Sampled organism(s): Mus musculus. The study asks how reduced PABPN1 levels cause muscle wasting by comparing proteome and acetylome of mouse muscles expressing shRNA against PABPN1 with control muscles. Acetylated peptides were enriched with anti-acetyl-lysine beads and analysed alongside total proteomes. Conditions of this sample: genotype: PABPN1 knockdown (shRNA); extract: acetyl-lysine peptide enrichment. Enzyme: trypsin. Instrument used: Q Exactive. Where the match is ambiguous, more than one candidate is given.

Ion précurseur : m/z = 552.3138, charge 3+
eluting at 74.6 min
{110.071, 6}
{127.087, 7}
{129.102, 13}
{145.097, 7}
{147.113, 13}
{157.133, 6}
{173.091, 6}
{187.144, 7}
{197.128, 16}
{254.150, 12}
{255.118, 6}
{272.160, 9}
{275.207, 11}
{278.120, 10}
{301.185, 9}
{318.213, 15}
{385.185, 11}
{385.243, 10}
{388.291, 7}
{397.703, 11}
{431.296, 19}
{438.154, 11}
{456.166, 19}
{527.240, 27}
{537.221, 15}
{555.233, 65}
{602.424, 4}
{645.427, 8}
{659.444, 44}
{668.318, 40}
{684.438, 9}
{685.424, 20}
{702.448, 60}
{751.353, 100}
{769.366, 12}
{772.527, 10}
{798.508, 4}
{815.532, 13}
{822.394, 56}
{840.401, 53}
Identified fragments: 110.071 imm. H, 129.102 y1-H2O, 145.097 internal-TA-CO, 147.113 y1, 173.091 internal-TA, 254.150 internal-LGT-H2O, 272.160 internal-LGT, 278.120 b5(2+), 301.185 y2-NH3, 318.213 y2, 385.185 b7(2+), 385.243 internal-VLTA, 431.296 y3, 438.154 b4-H2O, 456.166 b4, 527.240 a5, 537.221 b5-H2O, 555.233 b5, 645.427 y5, 668.318 b6, 684.438 y6-H2O, 685.424 y6-NH3, 702.448 y6, 751.353 b7-H2O, 769.366 b7, 798.508 y7-NH3, 815.532 y7, 822.394 b8-H2O, 840.401 b8
Suggested sequence: HGC(cam)TVLTALGTILK(carb)K (confidence 90%)
PTMs: carbamidomethylation on C3 and carbamylation on K14
Molecular formula: C72H127N21O21S
Error: -2.4 ppm
Share of listed intensity explained: 83%
Bonds covered: 10 of 14
Precursor neutral mass: 1653.920 Da
Order not fixed by the main ion series: H1-T4, T11-I12